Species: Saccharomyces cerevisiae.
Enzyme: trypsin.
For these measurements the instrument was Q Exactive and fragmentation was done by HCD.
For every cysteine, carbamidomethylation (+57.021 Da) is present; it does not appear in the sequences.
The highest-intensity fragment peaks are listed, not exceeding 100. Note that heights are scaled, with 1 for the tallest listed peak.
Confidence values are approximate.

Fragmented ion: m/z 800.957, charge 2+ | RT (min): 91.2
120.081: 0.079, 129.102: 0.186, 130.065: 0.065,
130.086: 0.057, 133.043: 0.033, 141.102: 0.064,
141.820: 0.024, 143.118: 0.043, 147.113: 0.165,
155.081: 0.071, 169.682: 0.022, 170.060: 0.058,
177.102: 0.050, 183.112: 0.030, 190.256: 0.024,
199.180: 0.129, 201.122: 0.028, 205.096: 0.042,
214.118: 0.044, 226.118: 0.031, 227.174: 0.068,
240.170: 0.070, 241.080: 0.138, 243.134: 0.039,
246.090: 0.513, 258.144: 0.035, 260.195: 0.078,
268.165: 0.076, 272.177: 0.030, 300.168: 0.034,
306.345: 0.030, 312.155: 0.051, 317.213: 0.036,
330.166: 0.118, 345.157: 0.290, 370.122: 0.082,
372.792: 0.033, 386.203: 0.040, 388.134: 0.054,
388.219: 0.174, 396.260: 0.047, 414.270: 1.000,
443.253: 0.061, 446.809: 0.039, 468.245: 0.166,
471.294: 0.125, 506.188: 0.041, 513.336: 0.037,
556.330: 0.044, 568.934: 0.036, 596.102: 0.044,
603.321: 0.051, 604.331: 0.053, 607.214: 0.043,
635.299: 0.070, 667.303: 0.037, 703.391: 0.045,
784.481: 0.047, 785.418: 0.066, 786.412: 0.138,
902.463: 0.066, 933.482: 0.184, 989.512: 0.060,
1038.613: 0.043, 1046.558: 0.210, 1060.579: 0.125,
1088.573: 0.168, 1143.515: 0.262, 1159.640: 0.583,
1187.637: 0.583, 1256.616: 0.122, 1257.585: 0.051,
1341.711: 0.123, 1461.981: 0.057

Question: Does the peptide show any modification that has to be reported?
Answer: The answer is no.

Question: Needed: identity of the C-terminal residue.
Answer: K (lysine).

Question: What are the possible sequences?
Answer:
1. RFGLEGLESVVPGIK, 99%

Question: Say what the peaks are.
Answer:
imm(F)	120.081
y1-H2O+	129.102
y1-NH3+	130.086
y1+	147.113
y2+	260.195
int. PGI	268.165
int. LES-H2O	312.155
y3+	317.213
int. LES	330.166
y4-H2O+	396.260
y4+	414.270
y9++	471.294
y5+	513.336
b5+	603.321
b8+	902.463
b9+	989.512
a10+	1060.579
b10+	1088.573
a11+	1159.640
b11+	1187.637
b13+	1341.711

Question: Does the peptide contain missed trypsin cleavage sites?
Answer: The missed-cleavage count is 1, with no cut after R1.

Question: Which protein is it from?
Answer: 2-oxoglutarate dehydrogenase, mitochondrial (KGD1, P20967), residues 271 to 285.

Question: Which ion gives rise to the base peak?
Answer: mz=414.270; ion=y4+; description=the last 4 residues (PGIK), charge 1+

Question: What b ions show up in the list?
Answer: b5, b8, b9, b10, b11 and b13.